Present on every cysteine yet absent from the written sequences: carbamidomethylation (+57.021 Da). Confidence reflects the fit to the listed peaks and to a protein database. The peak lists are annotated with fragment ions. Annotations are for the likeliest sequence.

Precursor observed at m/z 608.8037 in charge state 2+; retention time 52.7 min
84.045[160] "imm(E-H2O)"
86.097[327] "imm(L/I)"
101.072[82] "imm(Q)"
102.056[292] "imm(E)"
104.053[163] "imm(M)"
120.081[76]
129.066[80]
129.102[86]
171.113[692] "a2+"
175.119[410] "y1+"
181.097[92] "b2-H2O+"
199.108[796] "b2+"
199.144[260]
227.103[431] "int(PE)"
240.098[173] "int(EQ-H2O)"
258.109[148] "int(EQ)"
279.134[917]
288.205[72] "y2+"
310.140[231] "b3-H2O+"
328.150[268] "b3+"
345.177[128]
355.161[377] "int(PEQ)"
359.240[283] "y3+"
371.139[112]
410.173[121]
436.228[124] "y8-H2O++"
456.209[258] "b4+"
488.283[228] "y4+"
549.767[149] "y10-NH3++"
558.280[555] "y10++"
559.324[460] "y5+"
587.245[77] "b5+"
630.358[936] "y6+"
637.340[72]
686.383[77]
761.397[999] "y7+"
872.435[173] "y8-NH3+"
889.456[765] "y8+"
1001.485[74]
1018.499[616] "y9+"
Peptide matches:
#1 TPEQMAAEALR (99%)
Monoisotopic mass: 1215.5918 Da; Mass error: +0.9 ppm; Share of listed intensity explained: 84%; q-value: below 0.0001; Species: Paracoccus denitrificans; Precursor neutral mass: 1215.593 Da; Stretches of unproven order: none

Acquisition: The sample was prepared from Paracoccus denitrificans PD1222. The sample: strain: PD1222; material: cells; time: mid-exponential phase; extract: SDS lysate, tryptic peptides (SP3). Proteins were subjected to digestion with trypsin. Instrument: Q Exactive.